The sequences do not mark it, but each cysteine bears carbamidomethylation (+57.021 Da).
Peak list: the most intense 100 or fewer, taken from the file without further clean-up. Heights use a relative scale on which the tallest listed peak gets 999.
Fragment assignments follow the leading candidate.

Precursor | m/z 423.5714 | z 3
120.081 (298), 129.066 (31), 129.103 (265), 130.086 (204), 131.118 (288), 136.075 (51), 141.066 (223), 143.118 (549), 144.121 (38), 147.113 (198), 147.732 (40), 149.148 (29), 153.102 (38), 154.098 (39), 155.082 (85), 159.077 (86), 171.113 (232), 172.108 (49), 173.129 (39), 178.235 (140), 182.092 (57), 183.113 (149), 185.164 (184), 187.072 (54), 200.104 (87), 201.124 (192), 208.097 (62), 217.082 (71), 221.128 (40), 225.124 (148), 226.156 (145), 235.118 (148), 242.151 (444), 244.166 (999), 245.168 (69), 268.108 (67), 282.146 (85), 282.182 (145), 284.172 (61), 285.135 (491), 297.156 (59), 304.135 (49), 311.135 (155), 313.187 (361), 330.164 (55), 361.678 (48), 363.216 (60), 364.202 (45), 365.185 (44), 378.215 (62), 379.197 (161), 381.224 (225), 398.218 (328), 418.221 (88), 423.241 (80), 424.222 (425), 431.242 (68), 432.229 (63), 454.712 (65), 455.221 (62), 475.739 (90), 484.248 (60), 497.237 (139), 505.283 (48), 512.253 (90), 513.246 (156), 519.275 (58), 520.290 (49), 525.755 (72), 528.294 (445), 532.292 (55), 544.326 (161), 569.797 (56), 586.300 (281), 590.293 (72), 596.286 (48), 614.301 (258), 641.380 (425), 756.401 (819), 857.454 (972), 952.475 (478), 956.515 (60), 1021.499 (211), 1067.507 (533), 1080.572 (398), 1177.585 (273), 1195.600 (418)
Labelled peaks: 147.113: y1 +K; 244.166: y2 +P; 381.224: y3 +H; 528.294: y4 +F; 641.380: y5 +I; 756.401: y6 +D; 857.454: y7 +T; 956.515: y8 +V; 242.151: b2 +IQ; 313.187: b3 +A; 129.103: y1-H2O; 130.086: y1-NH3; 226.156: y2-H2O; 363.216: y3-H2O; 364.202: y3-NH3; 505.283: y9-H2O^2; 569.797: y10-NH3^2; 225.124: b2-NH3; 330.164: int TDI; 398.218: int IFH; 513.246: int DIFH; 120.081: F immonium; 245.168: y2 iso1
Plausible peptides:
* IQAVTDIFHPK (confident)
Modifications: none | Share of listed intensity explained: 43% | Cleavages seen: 9 of 10 | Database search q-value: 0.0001 | Measured neutral mass: 1267.692 Da | Residues whose order the peaks leave open: I1-Q2

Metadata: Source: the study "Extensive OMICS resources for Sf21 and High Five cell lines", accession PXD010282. Organisms in this study: Spodoptera frugiperda and Trichoplusia ni. Conditions of this sample: strain: High Five; material: cells; extract: tryptic peptides, high pH reversed-phase prefractionated; method: MaxQuant Andromeda peak list, HCD FTMS. Enzymatic digestion was performed using trypsin. Multiply charged fragments may be listed at their singly charged m/z, since the data were charge-deconvoluted.